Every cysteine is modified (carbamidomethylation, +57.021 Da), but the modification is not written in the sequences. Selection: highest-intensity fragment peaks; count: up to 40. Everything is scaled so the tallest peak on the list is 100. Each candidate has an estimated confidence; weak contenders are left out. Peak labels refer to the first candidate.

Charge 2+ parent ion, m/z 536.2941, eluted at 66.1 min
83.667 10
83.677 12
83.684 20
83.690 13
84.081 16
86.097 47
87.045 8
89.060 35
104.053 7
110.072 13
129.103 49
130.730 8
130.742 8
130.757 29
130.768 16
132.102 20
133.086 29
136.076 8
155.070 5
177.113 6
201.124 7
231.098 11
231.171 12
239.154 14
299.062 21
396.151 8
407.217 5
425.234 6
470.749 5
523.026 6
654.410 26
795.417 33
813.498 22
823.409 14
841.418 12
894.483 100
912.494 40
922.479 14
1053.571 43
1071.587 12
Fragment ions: [(132.102, "y1 +L"), (231.171, "y2 +V"), (813.498, "y7"), (396.151, "b3 +EEH"), (841.418, "b7"), (470.749, "b8 2+ +V"), (823.409, "b7-H2O"), (922.479, "b8-H2O"), (231.098, "a2"), (1071.587, "parent"), (84.081, "imm(K-NH3)"), (86.097, "imm(L/I)"), (110.072, "imm(H)")]
Peptide matches:
1. EEHFKGLVL (almost certain, 98%)
Theoretical neutral mass: 1070.5760 Da; Explained intensity: 27%; Backbone bonds with an ion: 4 of 8; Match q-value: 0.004; Protein: Albumin (ALB, P02769); Taxon: Bos taurus; Precursor neutral mass: 1070.574 Da; Stretches of unproven order: F4-L7

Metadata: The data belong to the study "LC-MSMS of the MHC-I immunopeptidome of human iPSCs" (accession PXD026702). The analysed material came from Homo sapiens. Sample details: strain: Fibro-iPSC; material: cells; treatment: untreated; extract: MHC class I immunoprecipitation (W6/32). Sample preparation did not include digestion with a protease. MS instrument: Q Exactive HF.